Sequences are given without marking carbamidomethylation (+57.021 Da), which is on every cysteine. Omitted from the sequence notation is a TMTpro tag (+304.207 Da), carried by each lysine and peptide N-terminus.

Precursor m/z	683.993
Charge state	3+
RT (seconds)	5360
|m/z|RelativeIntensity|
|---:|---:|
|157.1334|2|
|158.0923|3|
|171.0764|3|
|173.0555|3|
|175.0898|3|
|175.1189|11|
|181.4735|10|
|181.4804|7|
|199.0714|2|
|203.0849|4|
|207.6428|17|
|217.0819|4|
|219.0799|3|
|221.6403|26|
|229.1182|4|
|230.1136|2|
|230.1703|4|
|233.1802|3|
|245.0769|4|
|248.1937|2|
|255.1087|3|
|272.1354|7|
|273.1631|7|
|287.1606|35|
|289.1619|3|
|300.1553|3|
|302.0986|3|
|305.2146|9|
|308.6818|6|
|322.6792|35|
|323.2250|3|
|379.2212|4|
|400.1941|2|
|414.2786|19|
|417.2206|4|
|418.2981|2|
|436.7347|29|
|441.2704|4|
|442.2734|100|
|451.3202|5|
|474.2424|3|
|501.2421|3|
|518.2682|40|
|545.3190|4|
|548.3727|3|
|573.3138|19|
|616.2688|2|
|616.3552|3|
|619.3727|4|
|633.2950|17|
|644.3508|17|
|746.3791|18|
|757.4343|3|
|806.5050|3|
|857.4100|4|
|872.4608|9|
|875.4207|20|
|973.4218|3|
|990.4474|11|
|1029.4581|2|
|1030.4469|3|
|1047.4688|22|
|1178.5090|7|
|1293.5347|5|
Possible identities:
1. HMALDMGN[Deamidated]EIDTQNR - 99%
Formula: C77[13C]7H137N23[15N]2O30S2
Residues the ladder does not order: none
Fragment matches: [(175.12, "y1"), (289.16, "y2"), (417.22, "y3"), (518.27, "y4"), (633.30, "y5"), (746.38, "y6"), (875.42, "y7"), (990.45, "y8"), (1047.47, "y9"), (1178.51, "y10"), (1293.53, "y11"), (442.27, "b1"), (221.64, "b1^2"), (573.31, "b2"), (287.16, "b2^2"), (644.35, "b3"), (322.68, "b3^2"), (757.43, "b4"), (379.22, "b4^2"), (872.46, "b5"), (436.73, "b5^2"), (158.09, "y1-NH3"), (272.14, "y2-NH3"), (400.19, "y3-NH3"), (501.24, "y4-NH3"), (616.27, "y5-NH3"), (857.41, "y7-H2O"), (973.42, "y8-NH3"), (1029.46, "y9-H2O"), (1030.45, "y9-NH3"), (414.28, "a1"), (545.32, "a2"), (616.36, "a3"), (173.06, "int(GN[Deamidated])"), (175.09, "int(MA-CO)"), (199.07, "int(DT-H2O)"), (203.08, "int(MA)"), (217.08, "int(DT)"), (229.12, "int(LD)"), (230.11, "int(TQ)"), (245.08, "int(N[Deamidated]E)"), (300.16, "int(ALD)"), (302.10, "int(GN[Deamidated]E)"), (305.21, "intact tag")]

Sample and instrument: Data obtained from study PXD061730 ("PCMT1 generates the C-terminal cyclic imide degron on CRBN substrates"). Species listed for the study: Homo sapiens and Mus musculus. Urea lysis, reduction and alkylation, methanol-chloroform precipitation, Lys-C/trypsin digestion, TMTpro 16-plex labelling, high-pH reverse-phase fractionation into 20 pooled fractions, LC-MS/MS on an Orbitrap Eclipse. Sample details: run type: fraction series; material: hippocampus; tmt channels: wild type and Crbn knockout mice (4 each); fraction: 14. Enzyme: trypsin. The measurements used Orbitrap Eclipse as the mass spectrometer and HCD for fragmentation.